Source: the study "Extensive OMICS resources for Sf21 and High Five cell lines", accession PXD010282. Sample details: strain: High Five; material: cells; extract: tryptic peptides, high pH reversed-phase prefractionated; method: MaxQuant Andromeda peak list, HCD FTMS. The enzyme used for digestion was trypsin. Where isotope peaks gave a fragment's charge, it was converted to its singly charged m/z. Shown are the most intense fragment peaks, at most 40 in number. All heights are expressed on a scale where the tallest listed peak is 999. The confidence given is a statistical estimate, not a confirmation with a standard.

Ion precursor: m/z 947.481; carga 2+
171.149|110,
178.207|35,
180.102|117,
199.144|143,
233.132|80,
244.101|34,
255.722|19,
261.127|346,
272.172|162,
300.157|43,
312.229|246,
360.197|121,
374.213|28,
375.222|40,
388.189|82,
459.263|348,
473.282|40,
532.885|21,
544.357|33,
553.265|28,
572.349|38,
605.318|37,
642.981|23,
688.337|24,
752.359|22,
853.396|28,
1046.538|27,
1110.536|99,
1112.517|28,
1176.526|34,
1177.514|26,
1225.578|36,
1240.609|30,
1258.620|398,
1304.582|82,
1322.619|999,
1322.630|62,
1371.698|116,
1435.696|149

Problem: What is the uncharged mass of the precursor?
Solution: Computed: 1892.947 Da. Method: (m/z − 1.00728) × 2.

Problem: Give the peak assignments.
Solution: {"171.149": "a2", "199.144": "b2", "233.132": "internal LM(ox)-28", "261.127": "internal LM(ox)", "312.229": "b3", "360.197": "internal VLM(ox)", "374.213": "internal LM(ox)L", "375.222": "y3", "459.263": "b4", "473.282": "internal VLM(ox)L", "544.357": "a5", "572.349": "b5", "605.318": "y5", "752.359": "y6", "853.396": "y7", "1046.538": "y10-64", "1110.536": "y10", "1225.578": "y11", "1258.620": "y12-64", "1304.582": "y12-18", "1322.619": "y12", "1371.698": "y13-64", "1435.696": "y13"}

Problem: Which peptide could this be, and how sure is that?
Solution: VVLM(ox)LPDGSLTM(ox)TELDK
Confidence: 0.99